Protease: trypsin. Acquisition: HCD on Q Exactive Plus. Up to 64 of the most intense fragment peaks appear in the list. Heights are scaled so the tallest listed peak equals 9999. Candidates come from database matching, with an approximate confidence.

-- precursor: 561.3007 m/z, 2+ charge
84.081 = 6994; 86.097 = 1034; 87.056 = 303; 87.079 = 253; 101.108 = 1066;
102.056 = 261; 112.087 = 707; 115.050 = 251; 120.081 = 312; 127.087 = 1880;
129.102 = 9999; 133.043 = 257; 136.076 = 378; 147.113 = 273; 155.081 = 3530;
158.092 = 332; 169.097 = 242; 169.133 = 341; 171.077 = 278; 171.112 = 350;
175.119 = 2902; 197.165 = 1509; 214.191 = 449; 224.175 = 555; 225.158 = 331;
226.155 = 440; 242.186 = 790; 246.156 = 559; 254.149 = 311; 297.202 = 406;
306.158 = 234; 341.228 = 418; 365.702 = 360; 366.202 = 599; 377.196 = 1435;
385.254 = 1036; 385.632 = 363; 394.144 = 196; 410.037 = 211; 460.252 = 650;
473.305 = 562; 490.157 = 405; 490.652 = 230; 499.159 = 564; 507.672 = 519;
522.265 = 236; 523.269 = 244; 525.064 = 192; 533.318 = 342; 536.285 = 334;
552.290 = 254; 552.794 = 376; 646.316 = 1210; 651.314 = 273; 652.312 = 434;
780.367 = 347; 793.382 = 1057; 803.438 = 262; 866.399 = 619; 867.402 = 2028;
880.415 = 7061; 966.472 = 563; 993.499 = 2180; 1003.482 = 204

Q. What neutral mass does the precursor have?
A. Neutral mass: 1120.587 Da; formula: (m/z − 1.00728) × 2.

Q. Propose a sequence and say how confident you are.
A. KISFGEGVER
Confidence in the match: 99%
Could also be: none found

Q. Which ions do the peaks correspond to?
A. y8+ (880.415), immonium K-NH3 (84.081), y1+ (175.119), y9+ (993.499), y6+ (646.316), a1+ (101.108), y7+ (793.382), immonium L/I (86.097), b2+ (242.186), immonium R-NH3 (112.087), y4+ (460.252), b2-H2O+ (224.175), a2+ (214.191), y1-NH3+ (158.092), b2-NH3+ (225.158), immonium F (120.081), immonium E (102.056), parent-H2O++ (552.290)
Probable second peptide in the scan: GPVSQEFEAR [z=2] - b2+ (155.081), y2+ (246.156), b3+ (254.149), y4+ (522.265), y5+ (651.314), y7+ (866.399)